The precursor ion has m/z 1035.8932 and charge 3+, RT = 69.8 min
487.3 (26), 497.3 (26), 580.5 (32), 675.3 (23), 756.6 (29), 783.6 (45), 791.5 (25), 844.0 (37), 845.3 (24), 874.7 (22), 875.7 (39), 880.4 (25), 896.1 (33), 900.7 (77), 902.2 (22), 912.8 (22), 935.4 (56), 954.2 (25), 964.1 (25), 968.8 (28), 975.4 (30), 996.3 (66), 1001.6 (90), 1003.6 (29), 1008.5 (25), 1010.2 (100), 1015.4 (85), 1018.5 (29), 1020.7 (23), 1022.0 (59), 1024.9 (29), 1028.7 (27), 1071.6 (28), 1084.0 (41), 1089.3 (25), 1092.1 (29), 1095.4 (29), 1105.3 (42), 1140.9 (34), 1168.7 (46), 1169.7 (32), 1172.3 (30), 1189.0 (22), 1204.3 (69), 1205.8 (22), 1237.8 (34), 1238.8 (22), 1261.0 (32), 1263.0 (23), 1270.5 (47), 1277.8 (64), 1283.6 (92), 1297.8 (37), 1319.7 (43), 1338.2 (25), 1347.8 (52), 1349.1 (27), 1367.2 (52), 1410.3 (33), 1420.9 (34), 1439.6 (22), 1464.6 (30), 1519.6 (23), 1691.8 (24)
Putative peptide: VADALASAAGHLDDLPGALSALSDLHAHKLR, probability 0.90
Modified residues: none
Molecular formula: C135H221N41O43
Calculated mass: 3104.6367 Da
Precursor error: +6.8 ppm
Intensity explained: 20%
Cleavages seen: 8 of 30
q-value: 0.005
Protein match: Hemoglobin subunit alpha (Hba, P01942)
Taxon: Mus musculus
Residues the ladder does not order: V1-A6, S7-A8, G10-H11, L12-L15, P16-L19, A21-D24, L25-R31
Labelled peaks:
487.3 26 n/a
497.3 26 n/a
580.5 32 n/a
675.3 23 n/a
756.6 29 n/a
783.6 45 n/a
791.5 25 n/a
844.0 37 n/a
845.3 24 n/a
874.7 22 y7
875.7 39 n/a
880.4 25 b19²⁺
896.1 33 n/a
900.7 77 n/a
902.2 22 n/a
912.8 22 n/a
935.4 56 n/a
954.2 25 n/a
964.1 25 n/a
968.8 28 n/a
975.4 30 n/a
996.3 66 n/a
1001.6 90 n/a
1003.6 29 n/a
1008.5 25 n/a
1010.2 100 n/a
1015.4 85 y19²⁺ or b22²⁺
1018.5 29 n/a
1020.7 23 n/a
1022.0 59 n/a
1024.9 29 n/a
1028.7 27 n/a
1071.6 28 y20²⁺
1084.0 41 n/a
1089.3 25 n/a
1092.1 29 n/a
1095.4 29 n/a
1105.3 42 n/a
1140.9 34 n/a
1168.7 46 y22²⁺
1169.7 32 n/a
1172.3 30 n/a
1189.0 22 n/a
1204.3 69 y23²⁺
1205.8 22 n/a
1237.8 34 n/a
1238.8 22 n/a
1261.0 32 y11
1263.0 23 n/a
1270.5 47 n/a
1277.8 64 n/a
1283.6 92 y25²⁺
1297.8 37 n/a
1319.7 43 n/a
1338.2 25 n/a
1347.8 52 y12
1349.1 27 n/a
1367.2 52 n/a
1410.3 33 n/a
1420.9 34 b15
1439.6 22 n/a
1464.6 30 n/a
1519.6 23 n/a
1691.8 24 n/a

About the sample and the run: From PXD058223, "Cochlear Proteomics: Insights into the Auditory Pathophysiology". Organism(s): Mus musculus. Conditions of this sample: strain: BALB/c; material: cochlea. The peptides come from proteins digested with trypsin. Spectra were recorded on LTQ Orbitrap Velos using CID fragmentation. Fragment tolerance: 0.5 m/z.